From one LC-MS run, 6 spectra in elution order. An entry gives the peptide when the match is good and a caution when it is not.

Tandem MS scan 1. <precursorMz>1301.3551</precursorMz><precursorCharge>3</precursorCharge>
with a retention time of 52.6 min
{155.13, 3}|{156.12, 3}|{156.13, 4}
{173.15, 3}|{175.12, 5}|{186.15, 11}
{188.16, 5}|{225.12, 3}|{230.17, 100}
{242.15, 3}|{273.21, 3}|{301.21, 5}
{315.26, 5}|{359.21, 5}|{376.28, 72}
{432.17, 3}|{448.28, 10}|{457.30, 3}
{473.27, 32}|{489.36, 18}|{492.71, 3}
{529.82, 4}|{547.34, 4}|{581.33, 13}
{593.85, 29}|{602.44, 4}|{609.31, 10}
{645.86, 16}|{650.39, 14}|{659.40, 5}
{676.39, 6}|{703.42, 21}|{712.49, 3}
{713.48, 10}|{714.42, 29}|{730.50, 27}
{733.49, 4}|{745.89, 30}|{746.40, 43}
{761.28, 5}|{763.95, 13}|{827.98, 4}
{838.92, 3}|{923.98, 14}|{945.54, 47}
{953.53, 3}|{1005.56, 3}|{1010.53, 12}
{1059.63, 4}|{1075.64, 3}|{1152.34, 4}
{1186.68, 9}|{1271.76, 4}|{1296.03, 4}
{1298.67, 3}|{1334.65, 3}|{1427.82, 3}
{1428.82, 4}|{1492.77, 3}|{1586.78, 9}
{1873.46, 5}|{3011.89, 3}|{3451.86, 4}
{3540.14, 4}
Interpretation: (+229.16)-EK(+229.16)NDLQLQVQ(+0.98)AEAEGLADAEERC(+57.02)DQLIK(+229.16), low; (+229.16)-EK(+229.16)NDLQLQVQAEAEGLADAEERC(+57.02)DQLIK(+229.16) picked at isotope +1, low
Either deamidation, or the instrument picked a heavier isotope.
Precursor neutral mass: 3901.043 Da
Assignments for the first candidate:
{155.13, 3} (unknown)|{156.12, 3} (unknown)|{156.13, 4} (unknown)
{173.15, 3} (unknown)|{175.12, 5} (unknown)|{186.15, 11} (unknown)
{188.16, 5} (unknown)|{225.12, 3} (unknown)|{230.17, 100} (cleaved tag)
{242.15, 3} (internal LQ)|{273.21, 3} (unknown)|{301.21, 5} (unknown)
{315.26, 5} (unknown)|{359.21, 5} (b1)|{376.28, 72} (y1)
{432.17, 3} (internal RC(+57.02)D)|{448.28, 10} (unknown)|{457.30, 3} (unknown)
{473.27, 32} (b4++)|{489.36, 18} (y2)|{492.71, 3} (unknown)
{529.82, 4} (b5++)|{547.34, 4} (unknown)|{581.33, 13} (y7++)
{593.85, 29} (b6++)|{602.44, 4} (y3)|{609.31, 10} (unknown)
{645.86, 16} (y8++)|{650.39, 14} (b7++)|{659.40, 5} (unknown)
{676.39, 6} (unknown)|{703.42, 21} (unknown)|{712.49, 3} (y4-H2O)
{713.48, 10} (y4-NH3)|{714.42, 29} (b8++)|{730.50, 27} (y4)
{733.49, 4} (unknown)|{745.89, 30} (y10++)|{746.40, 43} (y10++ isotope)
{761.28, 5} (unknown)|{763.95, 13} (b9++)|{827.98, 4} (unknown)
{838.92, 3} (unknown)|{923.98, 14} (y14++)|{945.54, 47} (b4)
{953.53, 3} (unknown)|{1005.56, 3} (y6)|{1010.53, 12} (unknown)
{1059.63, 4} (unknown)|{1075.64, 3} (unknown)|{1152.34, 4} (unknown)
{1186.68, 9} (b6)|{1271.76, 4} (unknown)|{1296.03, 4} (unknown)
{1298.67, 3} (unknown)|{1334.65, 3} (unknown)|{1427.82, 3} (b8)
{1428.82, 4} (b8 isotope)|{1492.77, 3} (unknown)|{1586.78, 9} (b24++)
{1873.46, 5} (unknown)|{3011.89, 3} (unknown)|{3451.86, 4} (unknown)
{3540.14, 4} (unknown)

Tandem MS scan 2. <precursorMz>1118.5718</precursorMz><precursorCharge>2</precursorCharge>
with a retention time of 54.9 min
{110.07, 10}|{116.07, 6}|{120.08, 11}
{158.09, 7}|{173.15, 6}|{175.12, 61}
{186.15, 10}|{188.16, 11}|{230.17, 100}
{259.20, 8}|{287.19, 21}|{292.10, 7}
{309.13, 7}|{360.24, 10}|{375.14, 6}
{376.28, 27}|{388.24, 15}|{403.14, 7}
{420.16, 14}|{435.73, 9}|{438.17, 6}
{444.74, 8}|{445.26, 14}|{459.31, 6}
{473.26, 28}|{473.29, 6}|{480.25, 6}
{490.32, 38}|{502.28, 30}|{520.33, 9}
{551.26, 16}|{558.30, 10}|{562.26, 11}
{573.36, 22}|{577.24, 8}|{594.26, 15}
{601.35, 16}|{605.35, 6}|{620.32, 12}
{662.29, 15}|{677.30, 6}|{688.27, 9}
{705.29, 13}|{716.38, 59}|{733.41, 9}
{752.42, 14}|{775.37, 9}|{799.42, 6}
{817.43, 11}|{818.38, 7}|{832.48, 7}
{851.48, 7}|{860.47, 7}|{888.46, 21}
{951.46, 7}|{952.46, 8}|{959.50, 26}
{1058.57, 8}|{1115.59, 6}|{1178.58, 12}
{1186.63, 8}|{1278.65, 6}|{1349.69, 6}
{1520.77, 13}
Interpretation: none found
Precursor neutral mass: 2235.129 Da

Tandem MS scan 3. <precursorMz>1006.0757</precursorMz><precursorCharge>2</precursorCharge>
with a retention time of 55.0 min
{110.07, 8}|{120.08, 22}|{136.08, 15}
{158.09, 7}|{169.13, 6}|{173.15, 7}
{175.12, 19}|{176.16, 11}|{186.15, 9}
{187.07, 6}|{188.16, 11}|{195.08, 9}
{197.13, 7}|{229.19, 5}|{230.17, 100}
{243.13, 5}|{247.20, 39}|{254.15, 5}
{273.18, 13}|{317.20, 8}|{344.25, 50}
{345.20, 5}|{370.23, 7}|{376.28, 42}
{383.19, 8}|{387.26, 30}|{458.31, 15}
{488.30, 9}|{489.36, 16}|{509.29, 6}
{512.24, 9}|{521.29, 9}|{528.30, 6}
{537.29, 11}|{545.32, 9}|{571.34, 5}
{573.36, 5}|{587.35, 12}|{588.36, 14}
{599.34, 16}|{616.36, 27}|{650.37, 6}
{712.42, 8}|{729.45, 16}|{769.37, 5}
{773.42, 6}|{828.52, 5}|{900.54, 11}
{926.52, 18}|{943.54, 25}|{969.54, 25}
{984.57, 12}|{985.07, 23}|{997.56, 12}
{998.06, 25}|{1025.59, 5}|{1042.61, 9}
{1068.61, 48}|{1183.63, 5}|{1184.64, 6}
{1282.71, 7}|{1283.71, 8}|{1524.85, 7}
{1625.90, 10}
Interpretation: (+229.16)-R(+0.98)TGAIVDVPVGEELLGR, high
Modified residues: a TMT 6/10/11-plex tag on the N-terminus and citrullination on R1
Cleavages seen: 12 of 16
Precursor neutral mass: 2010.137 Da
Order not shown by the fragments: P9-V10, G11-E12, L14-G16
Assignments:
{110.07, 8} (unknown)|{120.08, 22} (unknown)|{136.08, 15} (unknown)
{158.09, 7} (y1-NH3)|{169.13, 6} (unknown)|{173.15, 7} (unknown)
{175.12, 19} (y1)|{176.16, 11} (unknown)|{186.15, 9} (unknown)
{187.07, 6} (unknown)|{188.16, 11} (unknown)|{195.08, 9} (unknown)
{197.13, 7} (unknown)|{229.19, 5} (unknown)|{230.17, 100} (cleaved tag)
{243.13, 5} (unknown)|{247.20, 39} (unknown)|{254.15, 5} (internal PVG)
{273.18, 13} (unknown)|{317.20, 8} (unknown)|{344.25, 50} (unknown)
{345.20, 5} (unknown)|{370.23, 7} (unknown)|{376.28, 42} (unknown)
{383.19, 8} (internal PVGE)|{387.26, 30} (b1)|{458.31, 15} (y4)
{488.30, 9} (b2)|{489.36, 16} (unknown)|{509.29, 6} (unknown)
{512.24, 9} (internal PVGEE)|{521.29, 9} (unknown)|{528.30, 6} (b3-NH3)
{537.29, 11} (unknown)|{545.32, 9} (b3)|{571.34, 5} (unknown)
{573.36, 5} (unknown)|{587.35, 12} (y5)|{588.36, 14} (a4)
{599.34, 16} (b4-NH3)|{616.36, 27} (b4)|{650.37, 6} (unknown)
{712.42, 8} (b5-NH3)|{729.45, 16} (b5)|{769.37, 5} (unknown)
{773.42, 6} (y7)|{828.52, 5} (b6)|{900.54, 11} (unknown)
{926.52, 18} (b7-NH3)|{943.54, 25} (b7)|{969.54, 25} (y9)
{984.57, 12} (unknown)|{985.07, 23} (unknown)|{997.56, 12} (prec-NH3++)
{998.06, 25} (prec-NH3++ isotope)|{1025.59, 5} (b8-NH3)|{1042.61, 9} (b8)
{1068.61, 48} (y10)|{1183.63, 5} (y11)|{1184.64, 6} (y11 isotope)
{1282.71, 7} (y12)|{1283.71, 8} (y12 isotope)|{1524.85, 7} (unknown)
{1625.90, 10} (unknown)

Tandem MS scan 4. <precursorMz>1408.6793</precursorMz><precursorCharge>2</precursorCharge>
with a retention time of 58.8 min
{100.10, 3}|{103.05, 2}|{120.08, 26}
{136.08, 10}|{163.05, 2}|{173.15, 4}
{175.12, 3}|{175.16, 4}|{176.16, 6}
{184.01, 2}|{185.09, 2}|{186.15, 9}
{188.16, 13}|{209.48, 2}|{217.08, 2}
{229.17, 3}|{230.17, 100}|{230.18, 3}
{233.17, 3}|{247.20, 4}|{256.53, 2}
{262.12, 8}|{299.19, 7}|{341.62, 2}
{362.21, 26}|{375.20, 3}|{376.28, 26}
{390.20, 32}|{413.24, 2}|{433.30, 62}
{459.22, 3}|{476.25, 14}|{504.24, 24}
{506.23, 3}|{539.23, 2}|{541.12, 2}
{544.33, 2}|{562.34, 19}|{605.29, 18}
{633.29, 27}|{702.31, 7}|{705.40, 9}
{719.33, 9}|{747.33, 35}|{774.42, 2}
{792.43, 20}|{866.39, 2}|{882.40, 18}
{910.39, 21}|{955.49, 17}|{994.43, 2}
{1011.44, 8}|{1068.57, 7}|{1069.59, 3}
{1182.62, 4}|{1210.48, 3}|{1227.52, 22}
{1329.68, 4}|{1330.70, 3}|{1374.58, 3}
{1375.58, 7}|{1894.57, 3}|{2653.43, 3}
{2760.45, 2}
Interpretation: (+229.16)-C(+57.02)NENYTTDFIFNLYSE(+14.02)EGK(+229.16), high
Modified residues: a TMT 6/10/11-plex tag on the N-terminus, carbamidomethylation on C1, methylation on E16 and a TMT 6/10/11-plex tag on K19
Cleavages seen: 17 of 18
Precursor neutral mass: 2815.344 Da
Order not shown by the fragments: T7-D8
Assignments:
{100.10, 3} (unknown)|{103.05, 2} (unknown)|{120.08, 26} (F immonium)
{136.08, 10} (Y immonium)|{163.05, 2} (unknown)|{173.15, 4} (unknown)
{175.12, 3} (unknown)|{175.16, 4} (unknown)|{176.16, 6} (unknown)
{184.01, 2} (unknown)|{185.09, 2} (unknown)|{186.15, 9} (unknown)
{188.16, 13} (unknown)|{209.48, 2} (unknown)|{217.08, 2} (internal TD)
{229.17, 3} (unknown)|{230.17, 100} (cleaved tag)|{230.18, 3} (unknown)
{233.17, 3} (unknown)|{247.20, 4} (unknown)|{256.53, 2} (unknown)
{262.12, 8} (internal FN)|{299.19, 7} (unknown)|{341.62, 2} (unknown)
{362.21, 26} (a1)|{375.20, 3} (internal IFN)|{376.28, 26} (y1)
{390.20, 32} (b1)|{413.24, 2} (unknown)|{433.30, 62} (y2)
{459.22, 3} (unknown)|{476.25, 14} (a2)|{504.24, 24} (b2)
{506.23, 3} (unknown)|{539.23, 2} (unknown)|{541.12, 2} (unknown)
{544.33, 2} (y3-H2O)|{562.34, 19} (y3)|{605.29, 18} (a3)
{633.29, 27} (b3)|{702.31, 7} (unknown)|{705.40, 9} (y4)
{719.33, 9} (a4)|{747.33, 35} (b4)|{774.42, 2} (y5-H2O)
{792.43, 20} (y5)|{866.39, 2} (unknown)|{882.40, 18} (a5)
{910.39, 21} (b5)|{955.49, 17} (y6)|{994.43, 2} (unknown)
{1011.44, 8} (b6)|{1068.57, 7} (y7)|{1069.59, 3} (unknown)
{1182.62, 4} (y8)|{1210.48, 3} (b8-NH3)|{1227.52, 22} (b8)
{1329.68, 4} (y9)|{1330.70, 3} (unknown)|{1374.58, 3} (b9)
{1375.58, 7} (unknown)|{1894.57, 3} (unknown)|{2653.43, 3} (unknown)
{2760.45, 2} (unknown)

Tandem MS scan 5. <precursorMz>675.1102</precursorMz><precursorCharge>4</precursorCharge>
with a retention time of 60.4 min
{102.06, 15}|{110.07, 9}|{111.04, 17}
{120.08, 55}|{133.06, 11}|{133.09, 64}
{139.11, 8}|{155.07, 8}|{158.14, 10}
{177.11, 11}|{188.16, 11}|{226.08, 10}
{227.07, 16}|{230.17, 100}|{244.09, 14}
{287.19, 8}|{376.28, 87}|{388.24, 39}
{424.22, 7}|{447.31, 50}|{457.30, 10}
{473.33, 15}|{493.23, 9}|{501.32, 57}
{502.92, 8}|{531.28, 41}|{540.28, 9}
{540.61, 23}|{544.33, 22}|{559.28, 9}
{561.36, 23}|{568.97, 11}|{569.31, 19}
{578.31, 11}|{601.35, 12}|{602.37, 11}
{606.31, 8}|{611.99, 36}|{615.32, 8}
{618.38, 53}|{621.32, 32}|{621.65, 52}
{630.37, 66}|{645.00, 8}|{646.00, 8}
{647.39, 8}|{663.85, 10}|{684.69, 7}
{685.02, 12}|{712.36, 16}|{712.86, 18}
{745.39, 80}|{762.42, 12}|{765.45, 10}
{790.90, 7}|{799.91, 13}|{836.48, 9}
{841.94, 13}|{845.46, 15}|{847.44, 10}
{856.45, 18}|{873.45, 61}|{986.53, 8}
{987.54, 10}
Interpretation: (+229.16)-GTLEDQIISANPLLEAFGNAK(+229.16) and a calcium ion in place of two protons (+37.947 Da), position not fixed by the fragments, high
Precursor neutral mass: 2696.412 Da
Assignments:
{102.06, 15} (E immonium)|{110.07, 9} (unknown)|{111.04, 17} (unknown)
{120.08, 55} (F immonium)|{133.06, 11} (unknown)|{133.09, 64} (unknown)
{139.11, 8} (unknown)|{155.07, 8} (unknown)|{158.14, 10} (unknown)
{177.11, 11} (unknown)|{188.16, 11} (unknown)|{226.08, 10} (unknown)
{227.07, 16} (unknown)|{230.17, 100} (cleaved tag)|{244.09, 14} (internal DQ)
{287.19, 8} (b1)|{376.28, 87} (y1)|{388.24, 39} (b2)
{424.22, 7} (unknown)|{447.31, 50} (y2)|{457.30, 10} (unknown)
{473.33, 15} (a3)|{493.23, 9} (y7-H2O++)|{501.32, 57} (b3)
{502.92, 8} (unknown)|{531.28, 41} (unknown)|{540.28, 9} (unknown)
{540.61, 23} (unknown)|{544.33, 22} (y3-NH3)|{559.28, 9} (unknown)
{561.36, 23} (y3)|{568.97, 11} (unknown)|{569.31, 19} (unknown)
{578.31, 11} (y19++++)|{601.35, 12} (y4-NH3)|{602.37, 11} (a4)
{606.31, 8} (y9-H2O++)|{611.99, 36} (unknown)|{615.32, 8} (y9++)
{618.38, 53} (y4)|{621.32, 32} (unknown)|{621.65, 52} (unknown)
{630.37, 66} (b4)|{645.00, 8} (unknown)|{646.00, 8} (unknown)
{647.39, 8} (unknown)|{663.85, 10} (y10++)|{684.69, 7} (unknown)
{685.02, 12} (unknown)|{712.36, 16} (y11-NH3++)|{712.86, 18} (y11-NH3++ isotope)
{745.39, 80} (b5)|{762.42, 12} (unknown)|{765.45, 10} (y5)
{790.90, 7} (y13-H2O++)|{799.91, 13} (y13++)|{836.48, 9} (y6)
{841.94, 13} (unknown)|{845.46, 15} (a6)|{847.44, 10} (y14-H2O++)
{856.45, 18} (y14++)|{873.45, 61} (b6)|{986.53, 8} (b7)
{987.54, 10} (b7 isotope)

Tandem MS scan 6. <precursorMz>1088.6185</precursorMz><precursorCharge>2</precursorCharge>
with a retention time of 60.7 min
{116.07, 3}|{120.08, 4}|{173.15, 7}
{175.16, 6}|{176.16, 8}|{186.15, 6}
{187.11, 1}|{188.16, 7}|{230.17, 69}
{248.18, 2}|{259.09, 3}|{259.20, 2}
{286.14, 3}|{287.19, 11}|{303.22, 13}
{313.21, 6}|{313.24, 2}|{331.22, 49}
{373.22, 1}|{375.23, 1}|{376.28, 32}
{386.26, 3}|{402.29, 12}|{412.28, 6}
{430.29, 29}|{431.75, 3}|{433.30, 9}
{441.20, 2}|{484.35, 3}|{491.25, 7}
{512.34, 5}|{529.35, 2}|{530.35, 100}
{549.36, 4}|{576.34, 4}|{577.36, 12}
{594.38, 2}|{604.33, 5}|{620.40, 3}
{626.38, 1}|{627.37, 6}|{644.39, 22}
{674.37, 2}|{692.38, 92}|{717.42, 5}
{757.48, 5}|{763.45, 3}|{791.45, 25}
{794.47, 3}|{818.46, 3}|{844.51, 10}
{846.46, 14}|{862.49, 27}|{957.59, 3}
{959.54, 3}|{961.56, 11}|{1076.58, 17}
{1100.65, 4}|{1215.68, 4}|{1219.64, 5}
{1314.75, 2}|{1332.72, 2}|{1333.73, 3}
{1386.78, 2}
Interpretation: (+229.16)-TVFDVAVDE(+14.02)LSLNPGK(+229.16), high
Modified residues: a TMT 6/10/11-plex tag on the N-terminus, methylation on E9 and a TMT 6/10/11-plex tag on K16
Cleavages seen: 15 of 15
Precursor neutral mass: 2175.222 Da
Order not shown by the fragments: none
Assignments:
{116.07, 3} (unknown)|{120.08, 4} (F immonium)|{173.15, 7} (unknown)
{175.16, 6} (unknown)|{176.16, 8} (unknown)|{186.15, 6} (unknown)
{187.11, 1} (unknown)|{188.16, 7} (unknown)|{230.17, 69} (cleaved tag)
{248.18, 2} (unknown)|{259.09, 3} (internal DE(+14.02))|{259.20, 2} (unknown)
{286.14, 3} (internal DVA)|{287.19, 11} (unknown)|{303.22, 13} (a1)
{313.21, 6} (unknown)|{313.24, 2} (unknown)|{331.22, 49} (b1)
{373.22, 1} (unknown)|{375.23, 1} (unknown)|{376.28, 32} (y1)
{386.26, 3} (unknown)|{402.29, 12} (a2)|{412.28, 6} (b2-H2O)
{430.29, 29} (b2)|{431.75, 3} (unknown)|{433.30, 9} (y2)
{441.20, 2} (unknown)|{484.35, 3} (unknown)|{491.25, 7} (unknown)
{512.34, 5} (y3-H2O)|{529.35, 2} (unknown)|{530.35, 100} (y3)
{549.36, 4} (a3)|{576.34, 4} (unknown)|{577.36, 12} (b3)
{594.38, 2} (unknown)|{604.33, 5} (unknown)|{620.40, 3} (unknown)
{626.38, 1} (y4-H2O)|{627.37, 6} (y4-NH3)|{644.39, 22} (y4)
{674.37, 2} (b4-H2O)|{692.38, 92} (b4)|{717.42, 5} (unknown)
{757.48, 5} (y5)|{763.45, 3} (a5)|{791.45, 25} (b5)
{794.47, 3} (unknown)|{818.46, 3} (unknown)|{844.51, 10} (y6)
{846.46, 14} (unknown)|{862.49, 27} (b6)|{957.59, 3} (y7)
{959.54, 3} (unknown)|{961.56, 11} (b7)|{1076.58, 17} (b8)
{1100.65, 4} (y8)|{1215.68, 4} (y9)|{1219.64, 5} (b9)
{1314.75, 2} (y10)|{1332.72, 2} (b10)|{1333.73, 3} (b10 isotope)
{1386.78, 2} (unknown)

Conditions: Species of origin: Mus musculus. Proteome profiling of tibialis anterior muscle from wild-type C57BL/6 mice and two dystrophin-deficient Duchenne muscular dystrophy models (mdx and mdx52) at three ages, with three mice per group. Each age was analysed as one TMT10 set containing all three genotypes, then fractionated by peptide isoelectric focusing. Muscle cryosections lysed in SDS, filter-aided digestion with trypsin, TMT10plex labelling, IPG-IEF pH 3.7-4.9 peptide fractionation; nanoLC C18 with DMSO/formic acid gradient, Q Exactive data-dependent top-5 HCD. Enzyme: trypsin. Recorded with HCD fragmentation (instrument: Q Exactive).